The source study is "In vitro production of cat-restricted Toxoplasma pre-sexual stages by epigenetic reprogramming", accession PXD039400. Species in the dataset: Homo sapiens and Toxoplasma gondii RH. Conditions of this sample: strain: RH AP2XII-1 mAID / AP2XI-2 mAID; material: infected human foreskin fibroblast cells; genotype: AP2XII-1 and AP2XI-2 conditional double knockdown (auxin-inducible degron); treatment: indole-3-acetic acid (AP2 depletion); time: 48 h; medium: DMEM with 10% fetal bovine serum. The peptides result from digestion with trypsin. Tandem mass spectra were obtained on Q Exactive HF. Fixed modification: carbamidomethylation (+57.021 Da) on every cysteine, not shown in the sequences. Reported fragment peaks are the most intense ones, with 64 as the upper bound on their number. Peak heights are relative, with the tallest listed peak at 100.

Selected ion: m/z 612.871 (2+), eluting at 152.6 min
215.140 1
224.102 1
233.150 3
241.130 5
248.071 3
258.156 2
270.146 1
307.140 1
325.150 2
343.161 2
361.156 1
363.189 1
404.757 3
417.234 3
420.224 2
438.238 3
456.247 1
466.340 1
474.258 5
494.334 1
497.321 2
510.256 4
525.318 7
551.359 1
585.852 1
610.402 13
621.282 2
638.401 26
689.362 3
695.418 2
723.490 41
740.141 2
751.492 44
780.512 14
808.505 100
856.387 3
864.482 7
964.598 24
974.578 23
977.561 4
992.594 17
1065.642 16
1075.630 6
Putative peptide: TRPGLLLGPSTL (high)
Elemental formula: C55H97N15O16; Monoisotopic mass: 1223.7238 Da; Bonds covered: 6 of 11; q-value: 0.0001; From protein: Membrane protein, putative (BN1205_066710, B9PMH7); Protein positions: 117-128; Species: Toxoplasma gondii; Neutral mass: 1223.727 Da; Order taken from the database: T1-R2, P3-L5, P9-S10, T11-L12
Assignments:
215.140 1 y2-H2O
224.102 1 n/a
233.150 3 y2
241.130 5 b2-NH3
248.071 3 n/a
258.156 2 b2
270.146 1 n/a
307.140 1 n/a
325.150 2 n/a
343.161 2 internal GPST
361.156 1 n/a
363.189 1 n/a
404.757 3 b8++
417.234 3 y4
420.224 2 n/a
438.238 3 n/a
456.247 1 y5-H2O
466.340 1 n/a
474.258 5 y5
494.334 1 internal PGLLL
497.321 2 a5
510.256 4 n/a
525.318 7 b5
551.359 1 internal PGLLLG
585.852 1 n/a
610.402 13 a6
621.282 2 n/a
638.401 26 b6
689.362 3 n/a
695.418 2 n/a
723.490 41 a7
740.141 2 n/a
751.492 44 b7
780.512 14 a8
808.505 100 b8
856.387 3 n/a
864.482 7 n/a
964.598 24 a10
974.578 23 b10-H2O
977.561 4 n/a
992.594 17 b10
1065.642 16 n/a
1075.630 6 b11-H2O